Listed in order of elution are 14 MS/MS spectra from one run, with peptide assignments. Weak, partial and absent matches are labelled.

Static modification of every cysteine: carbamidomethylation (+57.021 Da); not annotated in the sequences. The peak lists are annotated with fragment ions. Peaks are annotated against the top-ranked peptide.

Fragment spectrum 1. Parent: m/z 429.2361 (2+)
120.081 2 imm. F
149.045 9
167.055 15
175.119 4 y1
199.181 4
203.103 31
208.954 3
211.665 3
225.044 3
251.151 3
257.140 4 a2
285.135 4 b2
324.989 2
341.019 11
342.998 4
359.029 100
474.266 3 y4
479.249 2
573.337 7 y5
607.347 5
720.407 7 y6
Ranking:
#1 HFVGIER | high
Molecular formula: C39H60N12O10; Precursor error: +2.5 ppm; Cleavages seen: 4 of 6; Source protein: DNA methyltransferase CcrM (ccrM, P0C116); Protein's organism: Brucella abortus; Residues whose order the peaks leave open: G4-E6

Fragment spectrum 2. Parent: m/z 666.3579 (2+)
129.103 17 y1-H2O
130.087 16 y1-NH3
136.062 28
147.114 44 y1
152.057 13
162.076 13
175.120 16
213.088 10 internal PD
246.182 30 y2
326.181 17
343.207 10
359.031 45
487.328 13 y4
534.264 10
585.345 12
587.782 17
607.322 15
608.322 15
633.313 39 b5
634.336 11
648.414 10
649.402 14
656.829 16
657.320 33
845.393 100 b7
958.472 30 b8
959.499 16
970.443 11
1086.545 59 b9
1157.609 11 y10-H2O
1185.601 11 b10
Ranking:
#1 RTFNNPDLQVK | very high
Molecular formula: C58H94N18O18; Precursor error: +1.4 ppm; Cleavages seen: 5 of 10; Source protein: DUF3126 family protein (BruAb1_1264, Q57CN2); Protein's organism: Brucella abortus; Residues whose order the peaks leave open: R1-N5, P6-D7

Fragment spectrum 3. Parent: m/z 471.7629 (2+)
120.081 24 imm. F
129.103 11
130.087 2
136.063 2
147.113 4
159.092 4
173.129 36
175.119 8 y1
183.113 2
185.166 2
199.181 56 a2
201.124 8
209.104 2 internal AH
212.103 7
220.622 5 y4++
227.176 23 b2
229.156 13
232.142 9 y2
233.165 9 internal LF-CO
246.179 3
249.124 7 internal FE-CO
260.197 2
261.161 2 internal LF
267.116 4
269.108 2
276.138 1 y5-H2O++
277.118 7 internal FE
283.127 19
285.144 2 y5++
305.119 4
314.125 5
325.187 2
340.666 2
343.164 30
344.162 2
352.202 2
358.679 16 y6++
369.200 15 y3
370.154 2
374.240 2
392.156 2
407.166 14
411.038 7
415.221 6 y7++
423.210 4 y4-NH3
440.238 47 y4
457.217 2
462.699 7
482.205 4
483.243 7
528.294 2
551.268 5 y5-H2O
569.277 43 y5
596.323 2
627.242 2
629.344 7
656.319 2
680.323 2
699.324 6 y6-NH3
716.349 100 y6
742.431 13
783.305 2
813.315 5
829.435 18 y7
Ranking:
#1 LLFEAHGR | very high
Molecular formula: C43H67N13O11; Precursor error: +3.1 ppm; Cleavages seen: 7 of 7; Source protein: Threonine synthase (thrC, Q57EN7); Protein's organism: Brucella abortus; Residues whose order the peaks leave open: none

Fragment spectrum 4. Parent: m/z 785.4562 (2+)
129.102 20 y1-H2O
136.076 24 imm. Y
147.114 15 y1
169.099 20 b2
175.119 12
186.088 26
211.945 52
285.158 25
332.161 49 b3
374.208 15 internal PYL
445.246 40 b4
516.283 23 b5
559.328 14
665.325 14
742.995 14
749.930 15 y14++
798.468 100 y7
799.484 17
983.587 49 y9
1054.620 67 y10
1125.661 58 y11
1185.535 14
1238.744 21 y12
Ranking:
#1 APYLAAGKPVQDVLK | very high
Molecular formula: C73H120N18O20; Precursor error: +3.3 ppm; Cleavages seen: 8 of 14; Source protein: Polysaccharide deacetylase (BruAb1_0399, Q57EY8); Protein's organism: Brucella abortus; Residues whose order the peaks leave open: G7-K8, P9-L14

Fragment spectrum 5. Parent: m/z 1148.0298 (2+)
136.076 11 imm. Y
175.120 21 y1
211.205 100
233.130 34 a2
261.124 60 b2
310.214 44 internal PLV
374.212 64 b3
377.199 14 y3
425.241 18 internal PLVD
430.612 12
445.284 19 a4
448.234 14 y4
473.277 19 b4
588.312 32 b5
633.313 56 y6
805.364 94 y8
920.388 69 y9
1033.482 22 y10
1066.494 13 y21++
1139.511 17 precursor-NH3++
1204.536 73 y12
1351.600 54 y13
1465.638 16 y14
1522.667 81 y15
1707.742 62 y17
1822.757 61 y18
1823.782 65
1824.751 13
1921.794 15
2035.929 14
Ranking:
#1 YPLVDGQGNFGNIDGDNAAAMR | very high
Molecular formula: C97H147N29O34S; Precursor error: +2.8 ppm; Cleavages seen: 16 of 21; Source protein: DNA topoisomerase 4 subunit A (parC, Q57DZ5); Protein's organism: Brucella abortus; Residues whose order the peaks leave open: G6-Q7, G11-N12, G15-D16, N17-A18, A20-M21

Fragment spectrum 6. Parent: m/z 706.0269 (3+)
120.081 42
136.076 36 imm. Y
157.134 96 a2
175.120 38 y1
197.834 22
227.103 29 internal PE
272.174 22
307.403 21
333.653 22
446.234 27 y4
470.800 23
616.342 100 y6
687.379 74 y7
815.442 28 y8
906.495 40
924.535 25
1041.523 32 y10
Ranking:
#1 AIYEAIELGDPEQAGIAAER | high
Molecular formula: C92H146N24O33; Precursor error: +4.9 ppm; Cleavages seen: 6 of 19; Source protein: Transcriptional regulator, GntR family (BruAb2_0023, Q57A59); Protein's organism: Brucella abortus; Residues whose order the peaks leave open: A1-D10, P11-E12, G15-I16, A17-E19

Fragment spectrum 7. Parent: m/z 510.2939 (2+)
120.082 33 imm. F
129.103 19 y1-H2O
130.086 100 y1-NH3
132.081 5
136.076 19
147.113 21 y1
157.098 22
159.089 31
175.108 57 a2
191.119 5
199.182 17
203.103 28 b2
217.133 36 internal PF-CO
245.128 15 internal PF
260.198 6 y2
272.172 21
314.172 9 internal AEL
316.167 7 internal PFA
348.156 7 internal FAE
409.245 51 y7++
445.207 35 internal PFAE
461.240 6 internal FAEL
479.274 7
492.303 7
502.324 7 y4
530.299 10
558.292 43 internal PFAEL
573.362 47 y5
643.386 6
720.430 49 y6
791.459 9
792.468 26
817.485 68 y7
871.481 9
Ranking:
#1 TTPFAELLK | very high
Molecular formula: C48H78N10O14; Precursor error: +3.3 ppm; Cleavages seen: 6 of 8; Source protein: Hypothetical exonuclease (BruAb2_0946, Q576V5); Protein's organism: Brucella abortus; Residues whose order the peaks leave open: E6-L7

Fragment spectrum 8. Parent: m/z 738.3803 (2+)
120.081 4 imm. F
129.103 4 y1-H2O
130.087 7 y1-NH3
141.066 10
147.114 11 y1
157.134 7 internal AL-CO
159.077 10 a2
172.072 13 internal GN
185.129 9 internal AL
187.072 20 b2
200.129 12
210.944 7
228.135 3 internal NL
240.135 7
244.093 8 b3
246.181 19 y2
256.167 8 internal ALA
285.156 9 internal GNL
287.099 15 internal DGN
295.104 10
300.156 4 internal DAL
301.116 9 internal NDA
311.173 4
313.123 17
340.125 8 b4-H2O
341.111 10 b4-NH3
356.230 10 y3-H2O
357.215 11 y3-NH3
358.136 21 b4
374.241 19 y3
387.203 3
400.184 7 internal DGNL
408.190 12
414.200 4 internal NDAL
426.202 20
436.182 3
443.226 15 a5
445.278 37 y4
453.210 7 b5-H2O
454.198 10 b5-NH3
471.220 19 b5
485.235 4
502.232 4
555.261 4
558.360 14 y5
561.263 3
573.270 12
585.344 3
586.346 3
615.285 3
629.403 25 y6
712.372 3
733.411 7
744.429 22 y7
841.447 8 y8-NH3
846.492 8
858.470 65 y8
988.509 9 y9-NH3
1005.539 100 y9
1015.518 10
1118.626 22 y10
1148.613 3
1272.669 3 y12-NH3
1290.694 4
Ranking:
#1 ADGNLFNDALAQVK | very high
Molecular formula: C64H102N18O22; Precursor error: +3.0 ppm; Cleavages seen: 12 of 13; Source protein: ATP synthase subunit b 2 (atpF2, Q2YMC4); Protein's organism: Brucella abortus; Residues whose order the peaks leave open: A1-D2

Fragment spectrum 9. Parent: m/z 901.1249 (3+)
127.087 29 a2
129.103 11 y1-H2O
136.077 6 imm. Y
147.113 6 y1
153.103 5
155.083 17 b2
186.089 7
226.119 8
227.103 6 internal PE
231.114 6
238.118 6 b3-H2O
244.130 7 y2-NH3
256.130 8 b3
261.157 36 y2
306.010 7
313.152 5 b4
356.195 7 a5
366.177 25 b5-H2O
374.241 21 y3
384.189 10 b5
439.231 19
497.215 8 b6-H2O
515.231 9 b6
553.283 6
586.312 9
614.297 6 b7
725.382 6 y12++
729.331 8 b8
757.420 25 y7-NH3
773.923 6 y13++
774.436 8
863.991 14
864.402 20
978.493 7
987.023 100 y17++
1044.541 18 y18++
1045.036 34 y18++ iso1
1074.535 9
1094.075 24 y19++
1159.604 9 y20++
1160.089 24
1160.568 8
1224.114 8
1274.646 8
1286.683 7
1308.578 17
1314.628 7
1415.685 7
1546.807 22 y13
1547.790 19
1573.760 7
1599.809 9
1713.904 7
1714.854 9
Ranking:
#1 GPTGAMVDPESLPYRPCVGLMVLNK | very high
Molecular formula: C118H193N31O35S3; Precursor error: +3.4 ppm; Cleavages seen: 12 of 24; Source protein: RNA pyrophosphohydrolase (rppH, Q57B54); Protein's organism: Brucella abortus; Residues whose order the peaks leave open: G1-P2, P9-L12, Y14-V22

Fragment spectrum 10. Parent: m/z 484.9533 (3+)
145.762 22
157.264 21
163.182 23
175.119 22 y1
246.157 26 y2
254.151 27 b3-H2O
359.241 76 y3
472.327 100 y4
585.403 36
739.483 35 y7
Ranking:
#1 ATVVDLDGPLLLAR | high
Molecular formula: C65H113N17O20; Precursor error: +2.3 ppm; Cleavages seen: 5 of 13; Source protein: Dipeptide epimerase (BruAb1_1023, Q57DB1); Protein's organism: Brucella abortus; Residues whose order the peaks leave open: A1-D7, G8-L10

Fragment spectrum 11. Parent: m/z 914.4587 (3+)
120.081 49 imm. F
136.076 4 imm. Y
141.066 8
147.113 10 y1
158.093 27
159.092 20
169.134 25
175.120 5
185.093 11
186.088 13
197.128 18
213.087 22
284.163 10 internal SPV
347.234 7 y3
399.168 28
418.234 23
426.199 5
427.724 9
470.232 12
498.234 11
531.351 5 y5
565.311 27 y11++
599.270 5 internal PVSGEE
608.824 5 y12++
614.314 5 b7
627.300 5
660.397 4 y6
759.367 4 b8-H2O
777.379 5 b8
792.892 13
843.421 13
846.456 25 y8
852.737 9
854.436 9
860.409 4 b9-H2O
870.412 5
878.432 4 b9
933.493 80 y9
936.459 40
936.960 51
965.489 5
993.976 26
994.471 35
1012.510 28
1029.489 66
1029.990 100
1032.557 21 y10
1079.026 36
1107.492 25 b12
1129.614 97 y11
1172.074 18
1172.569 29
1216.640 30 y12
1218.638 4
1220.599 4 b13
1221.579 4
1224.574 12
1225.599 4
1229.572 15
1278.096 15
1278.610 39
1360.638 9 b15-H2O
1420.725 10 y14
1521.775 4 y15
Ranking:
#1 LGVDASAYTGGDLTGFSPVSGEEIASIK | very high
Molecular formula: C120H189N29O44; Precursor error: +3.6 ppm; Cleavages seen: 15 of 27; Source protein: aldehyde dehydrogenase (NAD(+)) (BruAb2_0325, Q579C7); Protein's organism: Brucella abortus; Residues whose order the peaks leave open: L1-A7, G10-D12, G15-F16, G21-E22, I24-A25, S26-I27

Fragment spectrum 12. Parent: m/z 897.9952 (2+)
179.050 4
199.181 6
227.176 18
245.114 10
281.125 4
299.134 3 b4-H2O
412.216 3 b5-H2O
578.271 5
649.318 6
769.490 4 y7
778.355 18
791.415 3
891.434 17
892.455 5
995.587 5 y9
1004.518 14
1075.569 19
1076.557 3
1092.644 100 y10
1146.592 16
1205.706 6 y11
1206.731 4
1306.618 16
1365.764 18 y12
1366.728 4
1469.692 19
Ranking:
#1 GATSICLPPELPLASIR | high
Molecular formula: C79H135N21O24S; Precursor error: +2.7 ppm; Cleavages seen: 5 of 16; Source protein: Ubiquinone biosynthesis protein UbiV (ubiV, Q577A5); Protein's organism: Brucella abortus; Residues whose order the peaks leave open: G1-I5, P9-E10, L11-R17

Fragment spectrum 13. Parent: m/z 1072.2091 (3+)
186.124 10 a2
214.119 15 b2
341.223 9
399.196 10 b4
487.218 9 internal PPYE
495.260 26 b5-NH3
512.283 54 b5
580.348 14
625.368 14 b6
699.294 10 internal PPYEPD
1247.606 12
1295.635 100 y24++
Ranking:
#1 NVANLIPPYEPDGEYHAASAALEFAVQSLK | low

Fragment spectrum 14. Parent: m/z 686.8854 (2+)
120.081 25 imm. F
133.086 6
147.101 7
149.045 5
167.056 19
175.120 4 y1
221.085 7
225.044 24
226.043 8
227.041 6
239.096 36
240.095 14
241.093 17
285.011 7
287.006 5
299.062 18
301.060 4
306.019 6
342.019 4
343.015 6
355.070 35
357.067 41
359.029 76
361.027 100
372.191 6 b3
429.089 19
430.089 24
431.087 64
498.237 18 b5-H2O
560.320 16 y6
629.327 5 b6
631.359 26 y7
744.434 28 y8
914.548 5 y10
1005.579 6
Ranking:
#1 [-17.0265]-QLFSGLLASIAGGR | high
Molecular formula: C62H101N17O18; Precursor error: +3.8 ppm; Cleavages seen: 6 of 13; Source protein: tRNA(Ile)-lysidine synthase (tilS, Q57BI8); Protein's organism: Brucella abortus; Residues whose order the peaks leave open: Q1-F3, G5-L6, S9-G13

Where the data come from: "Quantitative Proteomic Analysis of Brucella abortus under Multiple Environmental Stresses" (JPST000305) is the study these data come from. Taxonomy: Brucella abortus. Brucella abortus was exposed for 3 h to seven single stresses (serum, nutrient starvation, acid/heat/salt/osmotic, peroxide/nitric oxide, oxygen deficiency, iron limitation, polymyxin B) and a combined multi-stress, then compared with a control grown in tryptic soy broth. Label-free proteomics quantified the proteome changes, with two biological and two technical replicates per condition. Cells were washed, sonicated in lysis buffer, then proteins were reduced, alkylated and trypsin-digested in solution. Nano-LC C18, 195 min gradient, Q Exactive HF, data-dependent top-15 HCD, label-free quantification with Proteome Discoverer/SEQUEST. Recorded for this sample: strain: 104-M; material: cells. Digestion was done with trypsin.